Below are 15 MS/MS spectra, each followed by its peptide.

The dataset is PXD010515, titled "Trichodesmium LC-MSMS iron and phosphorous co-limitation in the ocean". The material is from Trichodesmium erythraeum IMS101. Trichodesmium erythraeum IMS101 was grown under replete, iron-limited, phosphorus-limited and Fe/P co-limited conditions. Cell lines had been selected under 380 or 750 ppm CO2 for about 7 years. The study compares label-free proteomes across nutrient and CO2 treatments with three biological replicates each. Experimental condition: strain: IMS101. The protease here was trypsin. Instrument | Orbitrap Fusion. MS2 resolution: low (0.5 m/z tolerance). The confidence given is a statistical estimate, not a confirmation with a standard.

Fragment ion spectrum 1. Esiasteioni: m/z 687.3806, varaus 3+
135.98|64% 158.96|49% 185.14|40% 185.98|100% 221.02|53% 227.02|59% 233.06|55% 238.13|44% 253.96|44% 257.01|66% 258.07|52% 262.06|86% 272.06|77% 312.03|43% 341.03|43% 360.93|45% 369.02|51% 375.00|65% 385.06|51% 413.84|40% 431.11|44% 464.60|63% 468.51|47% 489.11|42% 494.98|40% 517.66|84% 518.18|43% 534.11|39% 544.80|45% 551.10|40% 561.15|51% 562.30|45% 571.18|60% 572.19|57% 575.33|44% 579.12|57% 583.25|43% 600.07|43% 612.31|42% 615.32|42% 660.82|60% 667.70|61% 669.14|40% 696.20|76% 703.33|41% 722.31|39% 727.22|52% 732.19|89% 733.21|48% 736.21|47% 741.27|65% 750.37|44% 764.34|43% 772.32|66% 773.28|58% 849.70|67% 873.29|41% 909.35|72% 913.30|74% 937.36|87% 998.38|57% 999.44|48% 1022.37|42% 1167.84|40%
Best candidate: GQALIWAANLLHGGSPVLDK
Chance of being right: 0.99
Annotation: 262.06 y2 | 375.00 y3 | 571.18 y5 | 772.32 y8 | 909.35 y9 | 1022.37 y10 | 660.82 y13^2+ | 696.20 y14^2+ | 185.98 b2 | 257.01 b3 | 158.96 immonium W

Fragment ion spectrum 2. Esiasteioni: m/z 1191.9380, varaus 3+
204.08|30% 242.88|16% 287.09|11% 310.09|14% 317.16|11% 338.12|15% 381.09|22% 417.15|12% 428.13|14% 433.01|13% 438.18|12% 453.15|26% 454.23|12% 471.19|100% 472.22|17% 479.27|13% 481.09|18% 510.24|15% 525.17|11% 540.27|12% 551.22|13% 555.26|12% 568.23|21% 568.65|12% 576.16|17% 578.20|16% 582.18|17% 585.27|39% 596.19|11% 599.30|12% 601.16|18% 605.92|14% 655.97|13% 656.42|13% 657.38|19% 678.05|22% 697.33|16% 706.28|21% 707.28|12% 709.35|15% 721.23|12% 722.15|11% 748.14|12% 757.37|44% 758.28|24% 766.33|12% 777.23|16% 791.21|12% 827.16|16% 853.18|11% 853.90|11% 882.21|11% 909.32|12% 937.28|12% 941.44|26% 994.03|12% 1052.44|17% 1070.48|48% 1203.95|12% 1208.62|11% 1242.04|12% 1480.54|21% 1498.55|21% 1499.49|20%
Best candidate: ELLSDYDFDGDNIPIVAGSALQAVEALTANPGIGK
Chance of being right: 0.90
Annotation: 204.08 y2 | 317.16 y3 | 471.19 y5 | 585.27 y6 | 656.42 y7 | 757.37 y8 | 941.44 y10 | 1070.48 y11 | 721.23 b6 | 453.15 y5-H2O | 568.23 y6-NH3 | 1052.44 y11-H2O | 338.12 b3-H2O | 540.27 b5-H2O | 1480.54 b13-NH3 | 472.22 y5 isotope | 758.28 y8 isotope

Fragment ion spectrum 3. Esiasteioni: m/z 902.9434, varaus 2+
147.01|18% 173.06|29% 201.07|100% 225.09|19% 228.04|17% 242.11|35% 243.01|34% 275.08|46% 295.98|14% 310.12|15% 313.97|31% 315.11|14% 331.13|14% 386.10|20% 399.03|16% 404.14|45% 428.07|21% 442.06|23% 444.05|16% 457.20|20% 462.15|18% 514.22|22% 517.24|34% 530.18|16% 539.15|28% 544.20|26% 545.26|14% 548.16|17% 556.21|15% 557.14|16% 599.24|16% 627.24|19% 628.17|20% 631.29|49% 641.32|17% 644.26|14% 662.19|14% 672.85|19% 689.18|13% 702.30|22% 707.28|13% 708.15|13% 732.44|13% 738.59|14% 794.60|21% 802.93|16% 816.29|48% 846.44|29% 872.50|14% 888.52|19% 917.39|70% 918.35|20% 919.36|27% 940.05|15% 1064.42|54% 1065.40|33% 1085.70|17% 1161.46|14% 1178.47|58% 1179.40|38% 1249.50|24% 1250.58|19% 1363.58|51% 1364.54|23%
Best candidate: AELQNANFTNANLEGAK
Chance of being right: 0.99
Annotation: 147.01 y1 | 275.08 y3 | 404.14 y4 | 517.24 y5 | 631.29 y6 | 702.30 y7 | 816.29 y8 | 917.39 y9 | 1064.42 y10 | 1178.47 y11 | 1249.50 y12 | 1363.58 y13 | 802.93 y15^2+ | 201.07 b2 | 313.97 b3 | 442.06 b4 | 556.21 b5 | 627.24 b6 | 386.10 y4-H2O | 1161.46 y11-NH3 | 539.15 b5-NH3 | 173.06 a2 | 599.24 a6 | 918.35 y9 isotope | 1065.40 y10 isotope | 1179.40 y11 isotope | 1250.58 y12 isotope | 1364.54 y13 isotope

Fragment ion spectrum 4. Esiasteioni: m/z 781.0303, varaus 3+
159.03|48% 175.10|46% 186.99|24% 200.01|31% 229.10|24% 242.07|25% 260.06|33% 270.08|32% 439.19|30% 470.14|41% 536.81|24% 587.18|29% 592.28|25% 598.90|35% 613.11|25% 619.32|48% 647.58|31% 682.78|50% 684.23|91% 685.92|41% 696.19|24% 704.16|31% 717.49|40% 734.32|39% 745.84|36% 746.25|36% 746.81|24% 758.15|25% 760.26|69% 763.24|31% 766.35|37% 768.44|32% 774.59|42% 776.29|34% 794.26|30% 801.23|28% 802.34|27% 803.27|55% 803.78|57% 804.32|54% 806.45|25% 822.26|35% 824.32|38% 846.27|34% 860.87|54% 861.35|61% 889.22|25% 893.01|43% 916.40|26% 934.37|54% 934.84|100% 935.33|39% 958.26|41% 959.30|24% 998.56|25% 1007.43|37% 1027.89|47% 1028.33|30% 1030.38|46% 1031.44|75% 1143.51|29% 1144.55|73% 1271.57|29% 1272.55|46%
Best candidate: ASEWFDDNRGNAFFPNLQGR
Chance of being right: 0.99
Annotation: 175.10 y1 | 587.18 y5 | 684.23 y6 | 746.25 y13^2+ | 803.78 y14^2+ | 861.35 y15^2+ | 934.37 y16^2+ | 1027.89 y17^2+ | 682.78 b12^2+ | 1031.44 y9-H2O | 794.26 y14-H2O^2+ | 260.06 a3

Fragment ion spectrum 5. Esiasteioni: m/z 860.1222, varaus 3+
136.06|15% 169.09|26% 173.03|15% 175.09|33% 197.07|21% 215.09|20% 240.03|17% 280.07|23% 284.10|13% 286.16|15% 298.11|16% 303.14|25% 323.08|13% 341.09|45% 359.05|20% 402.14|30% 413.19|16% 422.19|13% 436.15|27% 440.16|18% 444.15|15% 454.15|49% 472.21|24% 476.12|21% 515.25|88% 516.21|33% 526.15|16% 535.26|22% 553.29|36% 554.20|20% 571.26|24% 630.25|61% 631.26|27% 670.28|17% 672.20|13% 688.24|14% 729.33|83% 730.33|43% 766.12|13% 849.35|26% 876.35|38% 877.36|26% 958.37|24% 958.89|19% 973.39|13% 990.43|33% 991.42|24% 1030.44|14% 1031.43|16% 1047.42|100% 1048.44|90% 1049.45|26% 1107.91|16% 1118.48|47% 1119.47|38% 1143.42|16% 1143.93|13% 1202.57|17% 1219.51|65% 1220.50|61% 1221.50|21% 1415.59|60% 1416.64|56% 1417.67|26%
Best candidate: GSLTLVVDGYSAPVTAGNFVDLVQR
Chance of being right: 0.99
Annotation: 175.09 y1 | 303.14 y2 | 402.14 y3 | 515.25 y4 | 630.25 y5 | 729.33 y6 | 876.35 y7 | 990.43 y8 | 1047.42 y9 | 1118.48 y10 | 1219.51 y11 | 1415.59 y13 | 359.05 b4 | 472.21 b5 | 571.26 b6 | 670.28 b7 | 973.39 y8-NH3 | 1030.44 y9-NH3 | 240.03 b3-H2O | 341.09 b4-H2O | 454.15 b5-H2O | 553.29 b6-H2O | 444.15 a5 | 1202.57 b24^2+ or y11-NH3 | 136.06 immonium Y | 516.21 y4 isotope | 631.26 y5 isotope | 730.33 y6 isotope | 877.36 y7 isotope | 991.42 y8 isotope | 1119.47 y10 isotope | 1220.50 y11 isotope | 1416.64 y13 isotope

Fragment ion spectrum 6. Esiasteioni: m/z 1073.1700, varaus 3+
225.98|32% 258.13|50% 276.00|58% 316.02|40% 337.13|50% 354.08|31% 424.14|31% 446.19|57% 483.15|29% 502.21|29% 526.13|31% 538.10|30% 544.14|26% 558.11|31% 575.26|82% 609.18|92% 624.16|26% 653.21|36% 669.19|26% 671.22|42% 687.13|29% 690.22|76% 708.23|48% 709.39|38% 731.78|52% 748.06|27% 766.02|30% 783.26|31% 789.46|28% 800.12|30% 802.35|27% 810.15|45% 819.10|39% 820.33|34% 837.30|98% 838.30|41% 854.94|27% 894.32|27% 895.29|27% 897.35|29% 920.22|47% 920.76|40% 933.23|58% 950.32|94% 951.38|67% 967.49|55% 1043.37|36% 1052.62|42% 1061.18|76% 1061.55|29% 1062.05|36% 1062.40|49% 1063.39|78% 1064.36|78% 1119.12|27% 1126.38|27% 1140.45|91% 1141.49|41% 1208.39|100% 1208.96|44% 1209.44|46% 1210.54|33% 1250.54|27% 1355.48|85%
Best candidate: GHSAAGQVEILGEENQELFFENQDEAVEK
Chance of being right: 0.99
Annotation: 276.00 y2 | 446.19 y4 | 575.26 y5 | 690.22 y6 | 1061.55 y9 | 1208.39 y10 | 1355.48 y11 | 920.22 y15^2+ | 424.14 b5 | 609.18 b7 | 708.23 b8 | 837.30 b9 | 950.32 b10 | 1063.39 b11 | 802.35 b16-NH3^2+ or b16-H2O^2+ | 838.30 b9 isotope | 951.38 b10 isotope

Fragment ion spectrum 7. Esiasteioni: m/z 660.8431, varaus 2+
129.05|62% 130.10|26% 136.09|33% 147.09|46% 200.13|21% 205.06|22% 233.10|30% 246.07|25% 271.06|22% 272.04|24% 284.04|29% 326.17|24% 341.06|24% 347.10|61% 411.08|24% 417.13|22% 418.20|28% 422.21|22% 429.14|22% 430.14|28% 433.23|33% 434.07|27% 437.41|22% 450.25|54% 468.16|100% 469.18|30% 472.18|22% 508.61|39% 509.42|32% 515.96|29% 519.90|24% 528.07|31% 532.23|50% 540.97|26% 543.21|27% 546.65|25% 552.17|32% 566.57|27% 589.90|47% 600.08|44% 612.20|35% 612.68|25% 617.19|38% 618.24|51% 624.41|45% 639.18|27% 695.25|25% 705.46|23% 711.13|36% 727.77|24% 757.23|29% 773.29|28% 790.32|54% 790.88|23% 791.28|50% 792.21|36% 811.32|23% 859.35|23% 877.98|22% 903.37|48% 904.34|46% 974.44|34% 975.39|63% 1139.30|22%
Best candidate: FAQALGDSDGIVK
Chance of being right: 0.99
Annotation: 147.09 y1 | 246.07 y2 | 618.24 y6 | 790.32 y8 | 903.37 y9 | 974.44 y10 | 347.10 b3 | 418.20 b4 | 129.05 y1-H2O | 773.29 b8-NH3 or y8-NH3

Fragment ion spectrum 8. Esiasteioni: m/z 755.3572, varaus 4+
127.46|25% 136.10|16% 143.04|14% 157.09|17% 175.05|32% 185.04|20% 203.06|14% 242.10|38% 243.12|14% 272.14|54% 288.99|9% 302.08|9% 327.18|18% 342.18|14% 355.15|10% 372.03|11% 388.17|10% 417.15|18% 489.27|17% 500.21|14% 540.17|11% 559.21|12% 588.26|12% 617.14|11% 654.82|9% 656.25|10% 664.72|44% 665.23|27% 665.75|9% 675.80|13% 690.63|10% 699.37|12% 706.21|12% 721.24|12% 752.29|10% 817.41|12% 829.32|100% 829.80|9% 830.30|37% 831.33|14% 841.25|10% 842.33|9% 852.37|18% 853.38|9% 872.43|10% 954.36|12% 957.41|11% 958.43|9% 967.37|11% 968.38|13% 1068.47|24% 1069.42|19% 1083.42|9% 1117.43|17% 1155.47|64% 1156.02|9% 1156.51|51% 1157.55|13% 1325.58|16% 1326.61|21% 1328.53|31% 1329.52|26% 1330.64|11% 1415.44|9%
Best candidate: AMVLC(cam)HELSEDEYLPNC(cam)KPTVDIER
Chance of being right: 0.98
Annotation: 175.05 y1 | 417.15 y3 | 829.32 y7 | 957.41 y8 | 1117.43 y9 | 559.21 y9^2+ | 1328.53 y11 | 664.72 y11^2+ | 721.24 y12^2+ | 617.14 y15^3+ | 203.06 b2 | 302.08 b3 | 841.25 b7 | 954.36 b8 | 829.80 b21^3+ | 157.09 y1-H2O | 185.04 b2-H2O | 136.10 immonium Y | 1329.52 y11 isotope

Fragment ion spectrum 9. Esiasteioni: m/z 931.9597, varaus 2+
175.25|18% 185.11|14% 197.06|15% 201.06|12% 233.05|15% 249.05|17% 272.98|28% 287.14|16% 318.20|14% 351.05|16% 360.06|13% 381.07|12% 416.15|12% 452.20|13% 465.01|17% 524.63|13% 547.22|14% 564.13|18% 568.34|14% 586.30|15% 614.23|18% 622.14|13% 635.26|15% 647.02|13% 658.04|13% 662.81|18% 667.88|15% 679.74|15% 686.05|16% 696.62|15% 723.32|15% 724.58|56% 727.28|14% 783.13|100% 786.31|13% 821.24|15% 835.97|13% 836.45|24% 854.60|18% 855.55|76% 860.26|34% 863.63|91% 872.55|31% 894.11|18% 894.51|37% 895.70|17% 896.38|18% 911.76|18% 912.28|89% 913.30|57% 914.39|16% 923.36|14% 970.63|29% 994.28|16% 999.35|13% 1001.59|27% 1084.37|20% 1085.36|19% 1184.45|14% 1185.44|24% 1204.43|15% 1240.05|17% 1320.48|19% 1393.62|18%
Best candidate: VAFLFTGQGSQYVNM(ox)GK
Chance of being right: 0.90
Annotation: 351.05 y3 | 465.01 y4 | 727.28 y6 | 855.55 y7 | 999.35 y9 | 1184.45 y11 | 318.20 b3 | 547.22 y5-NH3 | 564.13 y5 or y10^2+

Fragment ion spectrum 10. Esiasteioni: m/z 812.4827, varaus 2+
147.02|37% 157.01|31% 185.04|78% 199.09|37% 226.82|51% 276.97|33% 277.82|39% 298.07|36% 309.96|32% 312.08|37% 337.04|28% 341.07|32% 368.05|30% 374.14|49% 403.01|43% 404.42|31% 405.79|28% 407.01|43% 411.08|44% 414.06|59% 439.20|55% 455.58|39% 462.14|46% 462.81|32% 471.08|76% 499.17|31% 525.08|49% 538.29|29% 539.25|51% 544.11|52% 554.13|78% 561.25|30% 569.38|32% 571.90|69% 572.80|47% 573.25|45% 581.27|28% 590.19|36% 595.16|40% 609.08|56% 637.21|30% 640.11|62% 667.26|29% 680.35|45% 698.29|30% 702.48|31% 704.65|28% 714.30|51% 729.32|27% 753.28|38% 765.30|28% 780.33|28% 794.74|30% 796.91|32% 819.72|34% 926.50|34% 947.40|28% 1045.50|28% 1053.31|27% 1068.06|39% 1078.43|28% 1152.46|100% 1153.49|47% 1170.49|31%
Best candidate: ALESAPEIVVELLIK
Chance of being right: 0.98
Annotation: 147.02 y1 | 714.30 y6 | 926.50 y8 | 1152.46 y10 | 185.04 b2 | 698.29 b7 | 157.01 a2 | 1153.49 y10 isotope

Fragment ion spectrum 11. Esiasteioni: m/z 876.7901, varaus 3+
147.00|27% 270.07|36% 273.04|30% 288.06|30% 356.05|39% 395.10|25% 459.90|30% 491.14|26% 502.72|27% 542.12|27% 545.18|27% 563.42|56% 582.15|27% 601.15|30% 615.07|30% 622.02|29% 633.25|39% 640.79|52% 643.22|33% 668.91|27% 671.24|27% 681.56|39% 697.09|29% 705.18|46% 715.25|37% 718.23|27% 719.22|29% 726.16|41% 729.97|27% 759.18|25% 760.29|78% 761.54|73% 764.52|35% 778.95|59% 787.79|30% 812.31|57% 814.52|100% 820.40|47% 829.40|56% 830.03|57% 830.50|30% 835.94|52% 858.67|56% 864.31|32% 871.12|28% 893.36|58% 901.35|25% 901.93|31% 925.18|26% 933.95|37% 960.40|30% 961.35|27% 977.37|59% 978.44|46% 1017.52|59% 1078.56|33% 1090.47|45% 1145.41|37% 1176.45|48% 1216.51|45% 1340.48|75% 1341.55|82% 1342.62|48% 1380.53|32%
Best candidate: SPHVNISELLVVPTDQANATMVHR
Chance of being right: 0.90
Annotation: 542.12 y4 | 643.22 y5 | 1340.48 y12 | 671.24 y12^2+ | 864.31 b8 | 977.37 b9 | 1090.47 b10 | 901.35 b17^2+ | 718.23 b7-NH3 | 871.12 parent-H2O^3+ | 978.44 b9 isotope

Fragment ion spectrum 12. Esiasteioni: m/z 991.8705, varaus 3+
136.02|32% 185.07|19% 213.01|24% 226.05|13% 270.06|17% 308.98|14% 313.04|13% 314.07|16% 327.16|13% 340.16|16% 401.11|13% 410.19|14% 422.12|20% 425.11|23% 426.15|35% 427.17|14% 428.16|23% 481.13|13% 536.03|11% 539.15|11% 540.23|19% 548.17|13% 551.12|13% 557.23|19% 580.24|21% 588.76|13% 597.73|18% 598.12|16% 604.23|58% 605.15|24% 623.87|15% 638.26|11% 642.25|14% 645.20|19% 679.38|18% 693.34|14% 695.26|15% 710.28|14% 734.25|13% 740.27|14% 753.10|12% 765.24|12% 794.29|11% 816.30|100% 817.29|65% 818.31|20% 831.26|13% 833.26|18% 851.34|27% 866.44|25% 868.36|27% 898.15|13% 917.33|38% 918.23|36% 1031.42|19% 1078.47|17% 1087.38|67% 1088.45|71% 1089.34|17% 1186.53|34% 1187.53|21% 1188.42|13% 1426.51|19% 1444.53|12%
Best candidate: VITEPTLNPQTIFGYLVGITPDGWTLK
Chance of being right: 0.90
Annotation: 604.23 y5 | 816.30 y7 | 917.33 y8 | 1087.38 y10 | 1186.53 y11 | 213.01 b2 | 314.07 b3 | 540.23 b5 | 868.36 b8 | 425.11 b4-H2O | 851.34 b8-NH3 | 185.07 a2 | 136.02 immonium Y | 605.15 y5 isotope | 817.29 y7 isotope | 1187.53 y11 isotope

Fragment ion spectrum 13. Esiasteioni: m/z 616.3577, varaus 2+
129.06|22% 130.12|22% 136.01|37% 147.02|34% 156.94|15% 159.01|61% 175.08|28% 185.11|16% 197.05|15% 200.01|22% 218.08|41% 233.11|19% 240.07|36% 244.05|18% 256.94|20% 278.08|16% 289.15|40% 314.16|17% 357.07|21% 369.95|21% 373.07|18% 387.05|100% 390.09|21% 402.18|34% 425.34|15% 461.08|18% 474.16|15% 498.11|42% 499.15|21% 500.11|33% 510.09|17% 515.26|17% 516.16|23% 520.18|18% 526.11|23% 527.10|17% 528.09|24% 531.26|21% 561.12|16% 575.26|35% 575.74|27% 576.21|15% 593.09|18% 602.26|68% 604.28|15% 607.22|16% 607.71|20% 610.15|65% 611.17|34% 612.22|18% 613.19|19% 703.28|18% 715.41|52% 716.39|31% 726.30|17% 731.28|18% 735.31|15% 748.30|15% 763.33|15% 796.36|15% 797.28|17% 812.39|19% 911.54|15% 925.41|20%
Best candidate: QQM(ox)LLSLLAAK
Chance of being right: 0.99
Annotation: 147.02 y1 | 218.08 y2 | 289.15 y3 | 402.18 y4 | 515.26 y5 | 602.26 y6 | 715.41 y7 | 256.94 b2 | 129.06 y1-H2O | 240.07 b2-NH3 | 387.05 b3-NH3 | 500.11 b4-NH3 | 613.19 b5-NH3 | 812.39 b7-H2O | 925.41 b8-H2O | 607.22 parent-H2O^2+ | 716.39 y7 isotope

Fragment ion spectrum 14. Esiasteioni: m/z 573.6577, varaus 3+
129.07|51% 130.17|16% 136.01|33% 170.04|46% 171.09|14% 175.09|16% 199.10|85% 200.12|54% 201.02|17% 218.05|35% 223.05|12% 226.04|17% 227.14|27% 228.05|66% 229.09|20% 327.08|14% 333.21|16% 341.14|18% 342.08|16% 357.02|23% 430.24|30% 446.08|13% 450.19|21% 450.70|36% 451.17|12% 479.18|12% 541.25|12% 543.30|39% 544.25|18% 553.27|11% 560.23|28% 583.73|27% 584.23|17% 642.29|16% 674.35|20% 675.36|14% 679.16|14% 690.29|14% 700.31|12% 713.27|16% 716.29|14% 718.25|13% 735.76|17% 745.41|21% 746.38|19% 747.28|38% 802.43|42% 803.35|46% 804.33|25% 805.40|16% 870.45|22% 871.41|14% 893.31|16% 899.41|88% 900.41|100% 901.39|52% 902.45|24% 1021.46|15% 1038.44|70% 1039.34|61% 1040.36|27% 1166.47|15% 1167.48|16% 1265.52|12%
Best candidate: LLNIVKPNNAYFGQK
Chance of being right: 0.99
Annotation: 479.18 y4 | 642.29 y5 | 713.27 y6 | 1038.44 y9 | 1166.47 y10 | 583.73 y10^2+ | 1265.52 y11 | 690.29 y12^2+ | 747.28 y13^2+ | 803.35 y14^2+ | 227.14 b2 | 341.14 b3 | 553.27 b5 | 129.07 y1-H2O | 199.10 a2 | 136.01 immonium Y

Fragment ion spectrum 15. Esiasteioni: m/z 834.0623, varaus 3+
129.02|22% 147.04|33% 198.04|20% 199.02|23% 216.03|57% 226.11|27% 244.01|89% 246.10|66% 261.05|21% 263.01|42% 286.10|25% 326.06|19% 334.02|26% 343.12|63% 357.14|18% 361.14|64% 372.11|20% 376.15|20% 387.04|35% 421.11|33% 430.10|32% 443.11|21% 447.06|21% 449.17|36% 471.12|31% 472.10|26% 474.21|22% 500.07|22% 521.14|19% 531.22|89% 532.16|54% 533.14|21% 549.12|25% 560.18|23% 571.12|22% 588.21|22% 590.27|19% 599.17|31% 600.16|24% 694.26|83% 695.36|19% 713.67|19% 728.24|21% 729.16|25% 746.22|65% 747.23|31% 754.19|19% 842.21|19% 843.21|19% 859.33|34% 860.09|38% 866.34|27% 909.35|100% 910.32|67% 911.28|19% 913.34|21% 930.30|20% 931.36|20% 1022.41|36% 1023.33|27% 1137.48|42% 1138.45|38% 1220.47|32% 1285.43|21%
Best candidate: NEVQQM(ox)LAQSAM(ox)DLSQYGIDVK
Chance of being right: 0.99
Annotation: 147.04 y1 | 246.10 y2 | 361.14 y3 | 474.21 y4 | 531.22 y5 | 694.26 y6 | 909.35 y8 | 1022.41 y9 | 1137.48 y10 | 244.01 b2 | 343.12 b3 | 471.12 b4 | 599.17 b5 | 746.22 b6 | 859.33 b7 | 930.30 b8 | 129.02 y1-H2O | 326.06 b3-NH3 | 728.24 b6-H2O | 729.16 b6-NH3 | 842.21 b7-NH3 | 913.34 b8-NH3 | 216.03 a2 | 443.11 a4 | 695.36 y6 isotope | 747.23 b6 isotope | 910.32 y8 isotope | 1023.33 y9 isotope